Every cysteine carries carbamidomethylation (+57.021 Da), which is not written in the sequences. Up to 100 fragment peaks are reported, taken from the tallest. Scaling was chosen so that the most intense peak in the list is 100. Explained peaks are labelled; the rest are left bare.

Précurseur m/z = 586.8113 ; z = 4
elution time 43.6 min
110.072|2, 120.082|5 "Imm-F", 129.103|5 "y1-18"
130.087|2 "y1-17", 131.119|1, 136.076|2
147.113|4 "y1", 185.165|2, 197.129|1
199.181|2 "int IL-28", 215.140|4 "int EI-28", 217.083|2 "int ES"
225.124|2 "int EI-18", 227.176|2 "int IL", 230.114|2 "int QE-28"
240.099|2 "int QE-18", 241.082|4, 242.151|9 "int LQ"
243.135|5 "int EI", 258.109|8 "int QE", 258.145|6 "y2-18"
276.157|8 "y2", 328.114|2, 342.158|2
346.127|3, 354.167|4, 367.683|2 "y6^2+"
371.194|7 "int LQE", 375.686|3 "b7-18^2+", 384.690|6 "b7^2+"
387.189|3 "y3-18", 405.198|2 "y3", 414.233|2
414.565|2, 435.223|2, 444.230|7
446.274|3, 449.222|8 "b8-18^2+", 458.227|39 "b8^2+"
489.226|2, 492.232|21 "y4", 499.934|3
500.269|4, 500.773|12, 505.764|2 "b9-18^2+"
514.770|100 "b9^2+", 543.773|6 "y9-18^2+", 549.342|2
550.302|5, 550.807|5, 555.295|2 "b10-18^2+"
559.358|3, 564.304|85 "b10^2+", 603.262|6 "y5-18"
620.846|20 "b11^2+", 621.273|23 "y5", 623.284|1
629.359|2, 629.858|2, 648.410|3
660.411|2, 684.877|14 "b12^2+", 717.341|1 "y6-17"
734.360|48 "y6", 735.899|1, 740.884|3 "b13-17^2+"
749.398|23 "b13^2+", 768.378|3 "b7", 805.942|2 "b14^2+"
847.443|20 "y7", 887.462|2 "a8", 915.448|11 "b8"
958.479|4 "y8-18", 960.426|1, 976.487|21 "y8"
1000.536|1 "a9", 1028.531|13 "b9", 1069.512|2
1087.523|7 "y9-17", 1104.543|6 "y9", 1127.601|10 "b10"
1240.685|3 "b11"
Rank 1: [Acetyl]-PPKQSTSFLVLQEILESEEK, 90%
Modified residues: acetylation on the N-terminus; Chemical formula: C105H170N24O36; Explained intensity: 87%; Source protein: PDZ and LIM domain protein 1 (PDLIM1, O00151); Protein positions: 209-228; Observed mass: 2343.216 Da; Order not shown by the fragments: P1-S7

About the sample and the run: Source organism: Homo sapiens. The fragmentation method was HCD.